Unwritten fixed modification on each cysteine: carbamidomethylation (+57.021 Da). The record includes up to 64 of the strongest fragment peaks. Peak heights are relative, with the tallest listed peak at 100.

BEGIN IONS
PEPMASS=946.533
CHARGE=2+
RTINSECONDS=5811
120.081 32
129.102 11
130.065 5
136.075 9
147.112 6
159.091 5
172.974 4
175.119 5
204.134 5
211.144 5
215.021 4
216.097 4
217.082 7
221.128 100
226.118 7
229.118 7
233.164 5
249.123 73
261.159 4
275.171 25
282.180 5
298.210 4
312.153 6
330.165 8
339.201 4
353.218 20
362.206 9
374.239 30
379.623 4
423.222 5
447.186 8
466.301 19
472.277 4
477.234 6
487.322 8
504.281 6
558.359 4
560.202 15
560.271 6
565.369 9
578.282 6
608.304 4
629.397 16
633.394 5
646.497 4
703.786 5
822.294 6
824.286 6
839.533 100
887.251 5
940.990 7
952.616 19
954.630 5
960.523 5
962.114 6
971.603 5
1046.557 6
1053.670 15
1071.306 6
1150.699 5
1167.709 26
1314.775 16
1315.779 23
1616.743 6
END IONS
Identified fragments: y1 at 147.112, y2 at 204.134, y3 at 275.171, y4 at 374.239, y5 at 487.322, y6 at 558.359, y7 at 629.397, y9 at 839.533, y10 at 952.616, y11 at 1053.670, y12 at 1167.709, y13 at 1314.775, b2 at 249.123, b3 at 362.206, b4 at 477.234, b5 at 578.282, y1-H2O at 129.102, b5-H2O at 560.271, a2 at 221.128, internal LP at 211.144, internal NT at 216.097, internal DT at 217.082, internal ID at 229.118, internal FI-CO at 233.164, internal FI at 261.159, internal PLA at 282.180, internal IDT-H2O at 312.153, internal IDT at 330.165, internal PLAA at 353.218, internal PLAAI at 466.301, internal PLAAIV at 565.369, imm. F at 120.081, y13 M+1 at 1315.779
Top candidate: TFIDTFNTLPLAAIVAGK 99%
Modifications: none
Elemental formula: C89H142N20O25
Intensity explained: 78%
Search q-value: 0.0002
Taxon: Saccharomyces cerevisiae
Neutral mass: 1891.051 Da
Order not shown by the fragments: T1-F2, P10-L11

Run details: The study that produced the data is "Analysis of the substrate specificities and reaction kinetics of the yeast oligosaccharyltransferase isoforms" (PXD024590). The material is from Saccharomyces cerevisiae. Recorded for this sample: strain: BY4742 derivative; material: purified oligosaccharyltransferase complex; genotype: OST3 complex only (ost6 deletion, OST3 overexpression, OST4-1D4 tag); extract: tryptic peptides, EndoH deglycosylated. The digestion used trypsin. Note that the data were acquired on Q Exactive with HCD fragmentation.